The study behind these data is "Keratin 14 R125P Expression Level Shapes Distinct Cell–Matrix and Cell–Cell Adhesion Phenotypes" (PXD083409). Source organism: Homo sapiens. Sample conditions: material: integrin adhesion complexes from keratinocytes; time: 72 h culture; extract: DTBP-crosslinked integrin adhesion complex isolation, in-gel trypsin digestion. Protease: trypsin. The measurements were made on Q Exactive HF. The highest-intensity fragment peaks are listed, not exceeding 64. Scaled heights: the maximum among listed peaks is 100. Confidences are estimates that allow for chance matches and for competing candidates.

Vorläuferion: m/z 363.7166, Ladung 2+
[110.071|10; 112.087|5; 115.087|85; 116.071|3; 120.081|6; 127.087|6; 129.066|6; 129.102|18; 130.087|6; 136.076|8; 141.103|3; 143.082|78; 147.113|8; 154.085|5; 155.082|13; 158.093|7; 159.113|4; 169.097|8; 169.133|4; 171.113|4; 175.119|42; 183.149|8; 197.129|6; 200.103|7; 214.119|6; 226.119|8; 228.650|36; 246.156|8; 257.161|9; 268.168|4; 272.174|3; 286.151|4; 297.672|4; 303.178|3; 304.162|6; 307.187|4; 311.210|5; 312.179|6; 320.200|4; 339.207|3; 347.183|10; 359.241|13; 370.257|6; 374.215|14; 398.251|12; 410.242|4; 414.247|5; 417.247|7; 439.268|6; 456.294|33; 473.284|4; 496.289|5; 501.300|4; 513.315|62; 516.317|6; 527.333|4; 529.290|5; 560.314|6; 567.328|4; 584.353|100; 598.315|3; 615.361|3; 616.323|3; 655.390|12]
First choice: AAAGPLAR
Confidence: firm, 99%
Next best: none close
Modified residues: none; Calculated monoisotopic mass: 725.4184 Da; Error: +0.3 ppm; Share of listed intensity explained: 70%; Cleavages seen: 7 of 7; From protein: Neuropeptide W (NPW, Q8N729); Protein's organism: Homo sapiens; Neutral mass: 725.419 Da
Annotation: {"y1+": 175.119, "y2+": 246.156, "y3+": 359.241, "y4+": 456.294, "y4++": 228.650, "y5+": 513.315, "y5++": 257.161, "y6+": 584.353, "y7+": 655.390, "b2+": 143.082, "b3+": 214.119, "y1-NH3+": 158.093, "y4-NH3+": 439.268, "y5-NH3+": 496.289, "y6-NH3+": 567.328, "a2+": 115.087, "internal GP-CO": 127.087, "internal AG": 129.066, "internal GP": 155.082, "internal AAG": 200.103, "internal AGP": 226.119, "internal GPL": 268.168, "R-NH3 immonium": 112.087}